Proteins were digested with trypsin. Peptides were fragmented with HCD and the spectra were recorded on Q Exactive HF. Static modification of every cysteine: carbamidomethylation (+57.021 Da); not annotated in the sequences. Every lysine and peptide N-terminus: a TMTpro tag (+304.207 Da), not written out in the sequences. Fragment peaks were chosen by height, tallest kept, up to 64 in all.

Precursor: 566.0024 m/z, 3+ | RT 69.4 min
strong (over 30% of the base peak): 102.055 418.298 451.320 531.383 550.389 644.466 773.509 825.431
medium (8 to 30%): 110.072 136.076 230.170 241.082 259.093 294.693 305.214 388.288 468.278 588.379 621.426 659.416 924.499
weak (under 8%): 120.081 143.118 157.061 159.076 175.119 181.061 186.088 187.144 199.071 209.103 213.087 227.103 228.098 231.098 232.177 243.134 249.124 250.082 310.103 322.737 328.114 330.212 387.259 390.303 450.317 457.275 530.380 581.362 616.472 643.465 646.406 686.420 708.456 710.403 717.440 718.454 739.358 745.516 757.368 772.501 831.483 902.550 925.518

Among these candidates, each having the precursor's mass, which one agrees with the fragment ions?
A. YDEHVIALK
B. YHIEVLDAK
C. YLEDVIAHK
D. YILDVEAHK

Option C. Matched b and y fragment ions: 2 for A, 2 for B, 11 for C and 7 for D.

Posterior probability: 0.99
Peak identities: Imm-E (102.055) | Imm-H (110.072) | Imm-Y (136.076) | y2^2 (294.693) | intact tag (305.214) | y3^2 (330.212) | y1 (451.320) | b1 (468.278) | b2 (581.362) | y2 (588.379) | y3 (659.416) | b3 (710.403) | y4 (772.501) | b4 (825.431) | b5 (924.499)